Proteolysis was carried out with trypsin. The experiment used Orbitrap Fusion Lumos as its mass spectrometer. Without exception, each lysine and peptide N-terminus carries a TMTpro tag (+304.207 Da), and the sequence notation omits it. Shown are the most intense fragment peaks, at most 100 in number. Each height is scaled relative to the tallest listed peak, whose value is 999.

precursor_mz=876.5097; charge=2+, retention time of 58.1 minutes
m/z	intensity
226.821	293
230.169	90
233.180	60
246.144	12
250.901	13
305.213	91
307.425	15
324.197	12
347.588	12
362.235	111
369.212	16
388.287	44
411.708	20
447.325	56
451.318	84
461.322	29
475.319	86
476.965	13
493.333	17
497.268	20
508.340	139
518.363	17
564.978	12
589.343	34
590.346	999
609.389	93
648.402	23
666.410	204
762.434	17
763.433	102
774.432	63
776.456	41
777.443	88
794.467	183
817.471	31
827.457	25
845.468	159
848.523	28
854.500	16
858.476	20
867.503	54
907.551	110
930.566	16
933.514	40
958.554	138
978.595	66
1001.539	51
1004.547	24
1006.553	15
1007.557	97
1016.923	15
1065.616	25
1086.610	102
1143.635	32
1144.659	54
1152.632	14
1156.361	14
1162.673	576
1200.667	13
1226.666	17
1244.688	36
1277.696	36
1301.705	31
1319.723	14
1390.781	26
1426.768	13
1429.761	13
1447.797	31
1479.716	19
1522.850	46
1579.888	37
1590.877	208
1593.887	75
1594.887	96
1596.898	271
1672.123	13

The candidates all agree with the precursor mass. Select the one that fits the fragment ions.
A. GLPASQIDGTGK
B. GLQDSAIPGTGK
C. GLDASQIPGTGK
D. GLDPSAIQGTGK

GLDPSAIQGTGK, option D. Matched b and y ions: 12 for A, 12 for B, 14 for C and 21 for D.

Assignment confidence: 0.99
Fragment annotation:
ion	m/z
tag ion	305.213
b1	362.235
int(PSAI)	369.212
a2	447.325
y1	451.318
b2	475.319
int(PSAIQ)	497.268
y2	508.340
b3	590.346
y3	609.389
y4-18	648.402
y4	666.410
b5	774.432
y5-18	776.456
y5-17	777.443
y5	794.467
a6	817.471
b6-18	827.457
b6	845.468
precursor-18(2+)	867.503
y6	907.551
b7	958.554
y7	978.595
y8	1065.616
b8	1086.610
b9	1143.635
y9-18	1144.659
y9	1162.673
b10-18	1226.666
b10	1244.688
y10	1277.696
b11	1301.705
y11	1390.781